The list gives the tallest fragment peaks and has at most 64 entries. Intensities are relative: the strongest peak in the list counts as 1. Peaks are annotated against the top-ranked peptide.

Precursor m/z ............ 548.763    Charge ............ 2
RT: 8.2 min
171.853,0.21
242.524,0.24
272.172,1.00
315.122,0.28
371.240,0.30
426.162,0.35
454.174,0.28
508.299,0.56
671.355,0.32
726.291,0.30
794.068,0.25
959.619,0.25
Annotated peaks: y2 (272.17), y4 (508.30), b4 (426.16), y5 (671.36), b6 (726.29), y3 (371.24)
Proposed peptides:
* (-17.03)-QADQYHVPR	very high, 99%
Elemental formula: C48H69N15O15
Backbone bonds with an ion: 4 of 8
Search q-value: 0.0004
Taxon: Eubacterium maltosivorans
Residues the ladder does not order: Q1-Q4, P8-R9

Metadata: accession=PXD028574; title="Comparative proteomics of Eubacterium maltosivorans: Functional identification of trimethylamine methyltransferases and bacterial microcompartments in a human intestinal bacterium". This one is from Eubacterium maltosivorans. Sample conditions: material: cells; medium: basal medium with 2.5 g/L peptone and 2.5 g/L yeast extract; treatment: betaine; dose: 20 mM; time: late exponential phase. Protease used: trypsin. The measurements used Orbitrap Exploris 480 as the mass spectrometer and HCD for fragmentation.